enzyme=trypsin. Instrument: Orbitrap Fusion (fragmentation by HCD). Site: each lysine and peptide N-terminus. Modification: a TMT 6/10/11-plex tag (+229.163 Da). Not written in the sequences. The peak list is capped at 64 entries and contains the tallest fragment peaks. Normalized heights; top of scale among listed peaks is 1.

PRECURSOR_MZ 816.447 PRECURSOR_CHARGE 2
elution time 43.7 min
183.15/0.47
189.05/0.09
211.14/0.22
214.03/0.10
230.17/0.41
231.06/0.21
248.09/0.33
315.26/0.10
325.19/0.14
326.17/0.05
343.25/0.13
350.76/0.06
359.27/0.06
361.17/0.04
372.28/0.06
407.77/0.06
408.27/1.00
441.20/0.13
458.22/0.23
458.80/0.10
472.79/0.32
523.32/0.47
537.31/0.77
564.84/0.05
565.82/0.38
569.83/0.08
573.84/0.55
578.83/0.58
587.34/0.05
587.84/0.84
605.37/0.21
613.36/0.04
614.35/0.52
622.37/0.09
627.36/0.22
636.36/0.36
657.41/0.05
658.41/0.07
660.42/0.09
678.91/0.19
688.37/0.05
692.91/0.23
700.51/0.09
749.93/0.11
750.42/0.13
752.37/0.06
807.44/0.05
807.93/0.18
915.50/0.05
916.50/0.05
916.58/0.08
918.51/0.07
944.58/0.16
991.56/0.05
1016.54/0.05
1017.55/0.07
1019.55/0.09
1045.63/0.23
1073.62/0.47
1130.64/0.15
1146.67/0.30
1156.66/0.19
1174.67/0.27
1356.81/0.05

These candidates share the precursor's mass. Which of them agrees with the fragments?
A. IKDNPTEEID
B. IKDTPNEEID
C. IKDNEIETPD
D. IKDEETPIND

Option D, IKDEETPIND. Count of matched b and y ions: 3 for A, 4 for B, 3 for C and 13 for D.

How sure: near certain
Ions assigned: 248.09 (y2) | 361.17 (y3) | 458.22 (y4) | 343.25 (b1) | 700.51 (b2) | 944.58 (b4) | 1073.62 (b5) | 537.31 (b5(2+)) | 1174.67 (b6) | 587.84 (b6(2+)) | 636.36 (b7(2+)) | 692.91 (b8(2+)) | 749.93 (b9(2+)) | 231.06 (y2-NH3) | 441.20 (y4-NH3) | 1156.66 (b6-H2O) | 578.83 (b6-H2O(2+)) | 627.36 (b7-H2O(2+)) | 315.26 (a1) | 916.58 (a4) | 1045.63 (a5) | 1146.67 (a6) | 807.44 (parent-H2O(2+)) | 807.93 (parent-NH3(2+)) | 183.15 (internal PI-CO) | 211.14 (internal PI) | 325.19 (internal PIN) | 230.17 (whole tag) | 750.42 (b9(2+) iso1)